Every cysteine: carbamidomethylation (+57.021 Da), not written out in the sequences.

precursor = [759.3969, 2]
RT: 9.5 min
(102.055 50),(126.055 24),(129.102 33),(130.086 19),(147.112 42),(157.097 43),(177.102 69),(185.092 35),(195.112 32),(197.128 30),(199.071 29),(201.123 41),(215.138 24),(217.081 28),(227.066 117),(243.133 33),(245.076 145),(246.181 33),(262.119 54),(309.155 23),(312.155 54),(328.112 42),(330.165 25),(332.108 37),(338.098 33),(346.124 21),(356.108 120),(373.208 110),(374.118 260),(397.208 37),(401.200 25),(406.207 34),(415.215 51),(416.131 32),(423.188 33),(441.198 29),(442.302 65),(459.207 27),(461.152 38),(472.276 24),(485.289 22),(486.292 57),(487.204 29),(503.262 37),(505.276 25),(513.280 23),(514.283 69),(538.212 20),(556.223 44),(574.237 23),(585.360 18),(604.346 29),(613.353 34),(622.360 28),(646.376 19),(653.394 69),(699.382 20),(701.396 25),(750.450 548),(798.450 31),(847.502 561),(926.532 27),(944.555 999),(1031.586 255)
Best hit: EDEISPPPPNPVVK
Posterior probability: 0.99
Lower-ranked matches: n/a
Theoretical neutral mass: 1516.7773 Da
Cleavages seen: 10 of 13
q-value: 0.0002
Neutral mass: 1516.779 Da
Assignments: 147.112 -> y1, 246.181 -> y2, 442.302 -> y4, 653.394 -> y6, 750.450 -> y7, 847.502 -> y8, 944.555 -> y9, 1031.586 -> y10, 245.076 -> b2, 374.118 -> b3, 487.204 -> b4, 574.237 -> b5, 129.102 -> y1-H2O, 130.086 -> y1-NH3, 227.066 -> b2-H2O, 356.108 -> b3-H2O, 556.223 -> b5-H2O, 102.055 -> a1, 217.081 -> a2, 346.124 -> a3, 459.207 -> a4, 157.097 -> int(SP-CO), 185.092 -> int(SP), 195.112 -> int(PP), 197.128 -> int(PV), 201.123 -> int(IS), 215.138 -> int(EI-CO), 243.133 -> int(EI), 309.155 -> int(PPN), 312.155 -> int(EIS-H2O), 330.165 -> int(EIS), 406.207 -> int(PPPN), 503.262 -> int(PPPPN), 505.276 -> int(PPNPV), 604.346 -> int(PPNPVV)

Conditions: Protein digestion was performed with trypsin. Note that the instrument was Orbitrap Fusion Lumos.